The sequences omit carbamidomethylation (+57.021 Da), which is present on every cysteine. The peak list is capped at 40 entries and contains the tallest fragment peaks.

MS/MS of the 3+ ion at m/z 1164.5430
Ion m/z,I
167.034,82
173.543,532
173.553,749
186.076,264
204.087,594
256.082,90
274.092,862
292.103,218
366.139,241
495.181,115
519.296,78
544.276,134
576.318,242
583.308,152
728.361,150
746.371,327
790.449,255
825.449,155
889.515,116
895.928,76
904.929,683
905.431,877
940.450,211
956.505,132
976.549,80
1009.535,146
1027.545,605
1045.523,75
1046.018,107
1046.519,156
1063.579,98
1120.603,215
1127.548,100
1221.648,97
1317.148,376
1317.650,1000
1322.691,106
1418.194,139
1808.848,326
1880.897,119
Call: TTPPSVYPLAPGCGDTTGSSVTLGCLVK with O-linked sugar of composition HexNAc1Hex1NeuAc1 (+656.228 Da) (unlocalised) - fairly high
Measured neutral mass: 3490.607 Da
Ion assignments:
m/z 519.30: y4+
m/z 576.32: y5+
m/z 790.45: y7+
m/z 889.52: y8+
m/z 976.55: y9+
m/z 1063.58: y10+
m/z 1120.60: y11+
m/z 1221.65: y12+
m/z 1322.69: y13+
m/z 1808.85: y18+
m/z 904.93: y18++
m/z 940.45: y19++
m/z 1045.52: y21++
m/z 1317.15: y26++
m/z 583.31: b6+
m/z 746.37: b7+
m/z 956.51: b9+
m/z 1027.55: b10+
m/z 895.93: y18-H2O++
m/z 728.36: b7-H2O+
m/z 1009.54: b10-H2O+
m/z 186.08: ox HexNAc-H2O
m/z 204.09: ox HexNAc
m/z 274.09: ox NeuAc-H2O
m/z 292.10: ox NeuAc
m/z 366.14: ox HexHexNAc
m/z 1418.19: Y0++
m/z 544.28: int PPSVY
m/z 905.43: y18++ iso1
m/z 1046.02: y21++ iso1
m/z 1046.52: y21++ iso2
m/z 1317.65: y26++ iso1

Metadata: Sample source (organism): Mus musculus. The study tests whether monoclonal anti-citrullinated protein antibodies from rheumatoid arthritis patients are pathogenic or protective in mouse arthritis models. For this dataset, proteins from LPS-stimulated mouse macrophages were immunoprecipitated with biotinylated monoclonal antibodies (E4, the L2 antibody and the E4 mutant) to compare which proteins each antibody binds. Experimental condition: material: macrophage protein extract; treatment: LPS stimulation overnight; dose: 500 ng/ml LPS; extract: immunoprecipitation with biotinylated monoclonal antibody. Enzyme used for proteolysis: trypsin. Instrument and fragmentation method: Orbitrap Fusion Lumos, HCD.